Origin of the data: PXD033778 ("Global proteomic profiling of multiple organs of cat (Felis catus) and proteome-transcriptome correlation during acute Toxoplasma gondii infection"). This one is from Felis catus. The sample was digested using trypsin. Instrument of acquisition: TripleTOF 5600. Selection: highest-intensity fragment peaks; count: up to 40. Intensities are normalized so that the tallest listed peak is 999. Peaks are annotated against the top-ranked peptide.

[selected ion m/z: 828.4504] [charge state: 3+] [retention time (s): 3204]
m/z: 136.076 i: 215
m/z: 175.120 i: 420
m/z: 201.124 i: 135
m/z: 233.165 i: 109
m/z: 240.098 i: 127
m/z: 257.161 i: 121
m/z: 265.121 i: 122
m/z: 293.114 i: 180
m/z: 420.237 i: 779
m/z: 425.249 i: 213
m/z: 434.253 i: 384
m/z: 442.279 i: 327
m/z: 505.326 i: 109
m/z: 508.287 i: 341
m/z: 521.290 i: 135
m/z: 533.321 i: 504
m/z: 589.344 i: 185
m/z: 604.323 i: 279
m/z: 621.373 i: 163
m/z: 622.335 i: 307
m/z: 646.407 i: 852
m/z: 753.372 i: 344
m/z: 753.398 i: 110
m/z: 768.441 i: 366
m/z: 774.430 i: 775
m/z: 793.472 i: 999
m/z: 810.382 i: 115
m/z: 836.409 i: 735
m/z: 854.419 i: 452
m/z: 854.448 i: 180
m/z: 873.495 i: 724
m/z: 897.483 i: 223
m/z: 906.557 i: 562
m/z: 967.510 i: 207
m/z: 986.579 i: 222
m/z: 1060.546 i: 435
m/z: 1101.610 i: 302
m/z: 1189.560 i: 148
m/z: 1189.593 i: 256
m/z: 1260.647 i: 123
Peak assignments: y1 = 175.120 | y2-NH3 = 257.161 | b1 = 420.237 | y4-NH3 = 425.249 | y4 = 442.279 | a2 = 505.326 | b2 = 533.321 | y5 = 589.344 | b3 = 646.407 | y7 = 774.430 | b4 = 793.472 | y8 = 873.495 | b5 = 906.557 | y18-NH3²⁺ = 967.510 | y9 = 986.579
Top hit: [+304.2054]-DILFLFDGSANLVGQFPAVR, probability 0.99
Molecular formula: C109[13C]7H179N28[15N]O31 | Monoisotopic mass: 2482.3527 Da | Mass error: -9.4 ppm | Matched intensity: 53% | Bonds covered: 11 of 19 | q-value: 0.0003 | Protein: Collagen type VI alpha 3 chain (COL6A3, A0ABI7X184) | Residues: 631-650 | Taxon: Felis catus